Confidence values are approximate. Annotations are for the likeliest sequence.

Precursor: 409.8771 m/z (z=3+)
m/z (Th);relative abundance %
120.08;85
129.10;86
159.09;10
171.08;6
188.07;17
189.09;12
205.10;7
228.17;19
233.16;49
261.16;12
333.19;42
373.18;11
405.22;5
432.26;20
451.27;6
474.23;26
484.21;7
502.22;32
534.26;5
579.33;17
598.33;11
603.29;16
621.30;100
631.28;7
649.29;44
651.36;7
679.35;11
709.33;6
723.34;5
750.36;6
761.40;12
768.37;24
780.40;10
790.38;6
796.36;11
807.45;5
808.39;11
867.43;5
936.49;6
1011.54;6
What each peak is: 120.08: immonium F | 159.09: immonium W | 189.09: a2 | 205.10: y1 | 333.19: y2 | 373.18: b3 | 432.26: y3 | 474.23: a4 | 484.21: b4-H2O | 502.22: b4 | 579.33: y4 | 621.30: a5 | 631.28: b5-H2O | 649.29: b5 | 768.37: a6 | 796.36: b6 | 1011.54: y7
First choice: SEREFFVKW
How sure: 0.99
Close rivals: none in contention
Modifications: none
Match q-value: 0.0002
Organism: Homo sapiens
Observed mass: 1226.609 Da
Order taken from the database: S1-E2

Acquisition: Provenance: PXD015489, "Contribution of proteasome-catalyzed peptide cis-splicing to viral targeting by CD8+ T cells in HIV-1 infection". The material is from Homo sapiens. Recorded for this sample: strain: C8166; material: T cell line cells; treatment: uninfected; extract: HLA class I-bound peptides (W6/32 immunoprecipitation). The peptides were not produced by a protease digestion step. Analysis was carried out on Orbitrap Fusion Lumos.